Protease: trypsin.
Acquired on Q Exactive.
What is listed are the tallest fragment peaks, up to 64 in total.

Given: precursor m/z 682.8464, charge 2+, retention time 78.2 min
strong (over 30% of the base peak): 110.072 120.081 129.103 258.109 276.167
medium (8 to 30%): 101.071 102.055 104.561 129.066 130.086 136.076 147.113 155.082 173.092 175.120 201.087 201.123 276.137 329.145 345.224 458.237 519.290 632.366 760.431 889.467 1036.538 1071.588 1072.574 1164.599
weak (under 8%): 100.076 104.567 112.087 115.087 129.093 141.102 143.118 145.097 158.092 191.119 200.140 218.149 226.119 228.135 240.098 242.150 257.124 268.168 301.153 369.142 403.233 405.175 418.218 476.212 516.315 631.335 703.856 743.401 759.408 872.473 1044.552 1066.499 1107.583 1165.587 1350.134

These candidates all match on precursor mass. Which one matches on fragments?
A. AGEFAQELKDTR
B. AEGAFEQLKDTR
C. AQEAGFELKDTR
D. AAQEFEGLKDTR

B, AEGAFEQLKDTR. How many b and y ions match? 10 for A, 13 for B, 7 for C and 4 for D.

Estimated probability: 0.99
Peaks accounted for: 101.071 = imm Q, 102.055 = imm E, 112.087 = imm R-17, 120.081 = imm F, 129.066 = GA internal, 158.092 = y1-17, 173.092 = a2, 175.120 = y1, 201.087 = b2, 240.098 = b3-18, 242.150 = QL internal, 258.109 = b3, 276.137 = GAF internal, 276.167 = y2, 301.153 = a4, 329.145 = b4, 405.175 = FEQ internal, 476.212 = b5, 519.290 = y4, 632.366 = y5, 743.401 = y6-17, 760.431 = y6, 889.467 = y7, 1036.538 = y8, 1107.583 = y9, 1164.599 = y10